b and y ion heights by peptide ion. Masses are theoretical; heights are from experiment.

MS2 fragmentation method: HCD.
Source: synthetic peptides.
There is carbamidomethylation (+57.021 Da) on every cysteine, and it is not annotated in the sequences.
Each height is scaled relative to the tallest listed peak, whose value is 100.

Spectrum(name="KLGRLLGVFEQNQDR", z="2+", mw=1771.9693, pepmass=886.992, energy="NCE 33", ms2=[
    (175.119, 100, "y1"),
    (242.186, 6, "b2"),
    (455.309, 18, "b4"),
    (532.247, 8, "y4"),
    (660.306, 15, "y5"),
    (738.498, 4, "b7"),
    (789.349, 6, "y6"),
    (837.567, 11, "b8")
])

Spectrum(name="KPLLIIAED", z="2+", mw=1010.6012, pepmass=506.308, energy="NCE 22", ms2=[
    (134.045, 48, "y1"),
    (226.155, 3, "b2"),
    (263.087, 40, "y2"),
    (334.124, 31, "y3"),
    (339.239, 6, "b3"),
    (339.749, 6, "b6²⁺"),
    (375.268, 21, "b7²⁺"),
    (439.789, 39, "b8²⁺"),
    (447.209, 22, "y4"),
    (452.323, 22, "b4"),
    (560.293, 12, "y5"),
    (565.407, 46, "b5"),
    (673.377, 2, "y6"),
    (678.491, 83, "b6"),
    (749.528, 100, "b7"),
    (786.461, 1, "y7"),
    (878.571, 60, "b8"),
    (883.513, 1, "y8")
])

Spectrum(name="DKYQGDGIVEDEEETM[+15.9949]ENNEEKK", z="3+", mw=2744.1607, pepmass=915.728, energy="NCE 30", ms2=[
    (147.113, 43, "y1"),
    (244.129, 100, "b2"),
    (275.208, 50, "y2"),
    (404.250, 32, "y3"),
    (407.193, 81, "b3"),
    (439.206, 6, "b8²⁺"),
    (445.714, 5, "y7²⁺"),
    (519.232, 21, "y8²⁺"),
    (533.293, 18, "y4"),
    (535.251, 37, "b4"),
    (553.262, 21, "b10²⁺"),
    (569.756, 38, "y9²⁺"),
    (592.273, 8, "b5"),
    (610.775, 5, "b11²⁺"),
    (634.277, 24, "y10²⁺"),
    (647.336, 35, "y5"),
    (698.798, 16, "y11²⁺"),
    (707.299, 35, "b6"),
    (739.818, 6, "b13²⁺"),
    (761.379, 56, "y6"),
    (763.320, 16, "y12²⁺"),
    (764.321, 20, "b7"),
    (820.833, 18, "y13²⁺"),
    (877.405, 92, "b8"),
    (885.355, 27, "y14²⁺"),
    (890.421, 62, "y7"),
    (934.889, 34, "y15²⁺"),
    (976.473, 49, "b9"),
    (1019.942, 31, "y17²⁺"),
    (1037.457, 33, "y8"),
    (1077.455, 14, "y18²⁺"),
    (1105.516, 21, "b10"),
    (1105.966, 64, "y19²⁺"),
    (1138.505, 56, "y9"),
    (1169.995, 14, "y20²⁺"),
    (1220.543, 27, "b11"),
    (1251.527, 33, "y21²⁺"),
    (1267.547, 26, "y10"),
    (1349.586, 10, "b12"),
    (1396.590, 9, "y11")
])

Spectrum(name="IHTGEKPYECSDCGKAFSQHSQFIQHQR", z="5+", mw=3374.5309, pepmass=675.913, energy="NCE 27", ms2=[
    (175.119, 5, "y1"),
    (251.150, 100, "b2"),
    (303.178, 6, "y2"),
    (341.193, 2, "y5²⁺"),
    (352.198, 13, "b3"),
    (440.236, 9, "y3"),
    (463.740, 2, "b8²⁺"),
    (522.273, 11, "y8²⁺"),
    (528.261, 3, "b9²⁺"),
    (538.262, 6, "b5"),
    (538.603, 4, "y13³⁺"),
    (568.295, 14, "y4"),
    (590.802, 7, "y9²⁺"),
    (654.831, 3, "y10²⁺"),
    (666.357, 7, "b6"),
    (681.379, 11, "y5"),
    (698.347, 7, "y11²⁺"),
    (709.306, 7, "b12²⁺"),
    (771.882, 13, "y12²⁺"),
    (774.348, 11, "y19³⁺"),
    (778.341, 17, "b20³⁺"),
    (807.400, 22, "y13²⁺"),
    (817.362, 7, "y20³⁺"),
    (828.448, 12, "y6"),
    (904.068, 16, "y22³⁺"),
    (956.506, 7, "y7"),
    (1043.538, 5, "y8")
])

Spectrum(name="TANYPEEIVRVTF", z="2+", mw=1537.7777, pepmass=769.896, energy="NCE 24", ms2=[
    (166.086, 1, "y1"),
    (173.092, 7, "b2"),
    (267.134, 7, "y2"),
    (287.135, 38, "b3"),
    (366.202, 1, "y3"),
    (450.198, 28, "b4"),
    (522.303, 11, "y4"),
    (545.301, 23, "y9²⁺"),
    (547.251, 1, "b5"),
    (587.299, 3, "b10²⁺"),
    (621.372, 8, "y5"),
    (626.832, 12, "y10²⁺"),
    (636.833, 4, "b11²⁺"),
    (676.294, 1, "b6"),
    (683.854, 3, "y11²⁺"),
    (687.357, 6, "b12²⁺"),
    (719.372, 1, "y12²⁺"),
    (734.456, 5, "y6"),
    (805.336, 1, "b7"),
    (863.499, 4, "y7"),
    (918.420, 2, "b8"),
    (992.541, 5, "y8"),
    (1017.489, 1, "b9"),
    (1089.594, 100, "y9"),
    (1173.590, 2, "b10"),
    (1252.657, 7, "y10"),
    (1272.658, 4, "b11"),
    (1366.700, 4, "y11"),
    (1373.706, 1, "b12")
])

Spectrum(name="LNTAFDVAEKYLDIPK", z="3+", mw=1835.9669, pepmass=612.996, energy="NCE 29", ms2=[
    (147.113, 7, "y1"),
    (228.134, 56, "b2"),
    (244.166, 77, "y2"),
    (329.182, 14, "b3"),
    (357.250, 30, "y3"),
    (400.219, 2, "b4"),
    (438.763, 3, "y7²⁺"),
    (472.277, 5, "y4"),
    (503.284, 2, "y8²⁺"),
    (538.803, 7, "y9²⁺"),
    (585.361, 5, "y5"),
    (588.337, 20, "y10²⁺"),
    (645.851, 16, "y11²⁺"),
    (719.385, 72, "y12²⁺"),
    (740.870, 1, "b13²⁺"),
    (748.424, 10, "y6"),
    (754.903, 44, "y13²⁺"),
    (805.427, 100, "y14²⁺"),
    (845.938, 2, "b15²⁺"),
    (862.449, 43, "y15²⁺"),
    (876.519, 5, "y7"),
    (1005.562, 5, "y8"),
    (1076.599, 10, "y9"),
    (1175.667, 3, "y10"),
    (1290.694, 3, "y11"),
    (1437.762, 2, "y12"),
    (1480.732, 3, "b13"),
    (1508.800, 1, "y13")
])

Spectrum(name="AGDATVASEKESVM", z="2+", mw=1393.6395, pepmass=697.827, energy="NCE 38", ms2=[
    (129.066, 17, "b2"),
    (150.058, 29, "y1"),
    (244.093, 100, "b3"),
    (249.127, 9, "y2"),
    (315.130, 16, "b4"),
    (416.178, 9, "b5"),
    (465.201, 1, "y4"),
    (515.246, 5, "b6"),
    (586.283, 4, "b7"),
    (593.296, 14, "y5"),
    (722.339, 4, "y6"),
    (809.371, 6, "y7"),
    (880.408, 10, "y8"),
    (979.477, 3, "y9"),
    (1059.495, 3, "b11"),
    (1080.524, 2, "y10"),
    (1146.527, 5, "b12")
])

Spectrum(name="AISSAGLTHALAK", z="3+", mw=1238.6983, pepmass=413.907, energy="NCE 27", ms2=[
    (147.113, 100, "y1"),
    (185.128, 66, "b2"),
    (218.150, 19, "y2"),
    (405.745, 55, "y8²⁺"),
    (441.264, 50, "y9²⁺"),
    (484.780, 40, "y10²⁺"),
    (528.296, 85, "y11²⁺"),
    (539.330, 20, "y5"),
    (640.378, 42, "y6"),
    (753.462, 21, "y7"),
    (810.483, 34, "y8"),
    (881.520, 29, "y9")
])

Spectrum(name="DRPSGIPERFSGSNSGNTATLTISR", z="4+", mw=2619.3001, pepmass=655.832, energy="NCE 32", ms2=[
    (175.119, 9, "y1"),
    (262.151, 9, "y2"),
    (272.135, 7, "b2"),
    (295.187, 2, "y5²⁺"),
    (375.235, 17, "y3"),
    (476.283, 68, "y4"),
    (504.765, 4, "b9²⁺"),
    (513.242, 16, "b5"),
    (529.922, 4, "b15³⁺"),
    (578.299, 2, "b10²⁺"),
    (589.367, 43, "y5"),
    (620.626, 27, "b18³⁺"),
    (621.815, 3, "b11²⁺"),
    (626.326, 23, "b6"),
    (650.326, 8, "b12²⁺"),
    (677.987, 2, "b20³⁺"),
    (690.414, 100, "y6"),
    (693.842, 18, "b13²⁺"),
    (703.363, 3, "y20³⁺"),
    (750.863, 45, "b14²⁺"),
    (761.452, 42, "y7"),
    (794.379, 21, "b15²⁺"),
    (822.890, 59, "b16²⁺"),
    (852.421, 2, "b8"),
    (862.499, 13, "y8"),
    (879.911, 54, "b17²⁺"),
    (930.435, 10, "b18²⁺"),
    (965.954, 6, "b19²⁺"),
    (976.542, 4, "y9"),
    (1016.478, 4, "b20²⁺")
])

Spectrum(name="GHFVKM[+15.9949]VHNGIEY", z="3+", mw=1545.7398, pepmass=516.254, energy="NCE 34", ms2=[
    (182.081, 98, "y1"),
    (195.088, 100, "b2"),
    (311.124, 2, "y2"),
    (342.156, 52, "b3"),
    (441.224, 13, "b4"),
    (476.745, 8, "b8²⁺"),
    (533.766, 11, "b9²⁺"),
    (553.769, 5, "y9²⁺"),
    (562.277, 46, "b10²⁺"),
    (618.819, 13, "b11²⁺"),
    (683.340, 11, "b12²⁺"),
    (716.355, 3, "b6"),
    (815.423, 3, "b7"),
    (952.482, 2, "b8")
])

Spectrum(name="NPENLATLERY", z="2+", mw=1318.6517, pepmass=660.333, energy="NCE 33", ms2=[
    (182.081, 2, "y1"),
    (212.103, 20, "b2"),
    (338.182, 14, "y2"),
    (341.146, 29, "b3"),
    (455.188, 13, "b4"),
    (467.225, 15, "y3"),
    (568.273, 7, "b5"),
    (580.309, 21, "y4"),
    (603.312, 13, "y10²⁺"),
    (639.310, 2, "b6"),
    (681.357, 60, "y5"),
    (752.394, 100, "y6"),
    (865.478, 38, "y7"),
    (979.521, 82, "y8"),
    (1108.563, 34, "y9"),
    (1205.616, 2, "y10")
])

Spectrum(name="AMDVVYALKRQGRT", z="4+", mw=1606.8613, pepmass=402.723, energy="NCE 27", ms2=[
    (120.066, 3, "y1"),
    (203.085, 5, "b2"),
    (318.112, 3, "b3"),
    (364.881, 4, "y9³⁺"),
    (373.225, 3, "y6²⁺"),
    (397.903, 10, "y10³⁺"),
    (417.180, 2, "b4"),
    (429.767, 7, "y7²⁺"),
    (430.926, 4, "y11³⁺"),
    (465.286, 27, "y8²⁺"),
    (469.269, 11, "y12³⁺"),
    (496.942, 1, "b13³⁺"),
    (512.949, 3, "y13³⁺"),
    (546.817, 84, "y9²⁺"),
    (596.352, 100, "y10²⁺"),
    (645.886, 14, "y11²⁺"),
    (703.399, 18, "y12²⁺")
])

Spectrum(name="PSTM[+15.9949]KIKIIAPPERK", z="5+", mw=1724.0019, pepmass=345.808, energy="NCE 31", ms2=[
    (147.113, 7, "y1"),
    (152.111, 4, "y2²⁺"),
    (185.092, 8, "b2"),
    (209.459, 3, "y5³⁺"),
    (265.158, 18, "y4²⁺"),
    (286.140, 4, "b3"),
    (303.214, 8, "y2"),
    (313.685, 71, "y5²⁺"),
    (337.681, 1, "b6²⁺"),
    (349.203, 7, "y6²⁺"),
    (401.728, 6, "b7²⁺"),
    (405.745, 2, "y7²⁺"),
    (432.257, 13, "y3"),
    (433.175, 2, "b4"),
    (458.270, 6, "b8²⁺"),
    (462.287, 3, "y8²⁺"),
    (514.812, 1, "b9²⁺"),
    (529.309, 100, "y4"),
    (550.331, 2, "b10²⁺"),
    (561.270, 4, "b5"),
    (626.362, 23, "y5"),
    (674.354, 3, "b6"),
    (697.399, 6, "y6"),
    (810.483, 2, "y7"),
    (915.533, 1, "b8")
])